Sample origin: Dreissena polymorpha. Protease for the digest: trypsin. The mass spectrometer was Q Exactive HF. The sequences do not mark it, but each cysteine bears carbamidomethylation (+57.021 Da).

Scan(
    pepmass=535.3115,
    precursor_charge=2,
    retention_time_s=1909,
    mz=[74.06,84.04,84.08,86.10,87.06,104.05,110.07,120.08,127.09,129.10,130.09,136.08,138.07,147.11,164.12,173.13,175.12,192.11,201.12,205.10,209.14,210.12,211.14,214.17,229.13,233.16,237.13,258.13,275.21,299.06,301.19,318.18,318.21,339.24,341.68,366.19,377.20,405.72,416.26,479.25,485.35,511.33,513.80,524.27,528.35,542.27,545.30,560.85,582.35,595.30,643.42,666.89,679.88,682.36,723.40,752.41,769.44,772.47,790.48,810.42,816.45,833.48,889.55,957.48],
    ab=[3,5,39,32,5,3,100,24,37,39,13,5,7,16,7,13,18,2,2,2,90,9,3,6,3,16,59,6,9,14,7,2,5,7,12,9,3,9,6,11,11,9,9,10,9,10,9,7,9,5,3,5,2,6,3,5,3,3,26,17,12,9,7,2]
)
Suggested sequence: HVFGTPLK[+43.0058]K
Assignment confidence: 90%
Calculated monoisotopic mass: 1068.6080 Da
Precursor error: +0.4 ppm
Protein match: Coronin (DPMN_178952, A0A9D4EDQ1)
Protein positions: 12-20
Protein's organism: Dreissena polymorpha
Observed mass: 1068.608 Da
Residues the ladder does not order: H1-V2, F3-T5, P6-L7
Fragment matches: 74.06 imm(T); 84.08 imm(K-17); 86.10 imm(L/I); 110.07 imm(H); 120.08 imm(F); 129.10 y1-18; 130.09 y1-17; 147.11 y1; 205.10 int. FG; 209.14 a2; 211.14 int. PL; 237.13 b2; 301.19 y2-17; 318.21 y2; 366.19 b3-18; 511.33 y4-17; 524.27 b5-18; 528.35 y4; 542.27 b5; 752.41 b7; 816.45 y7-17; 833.48 y7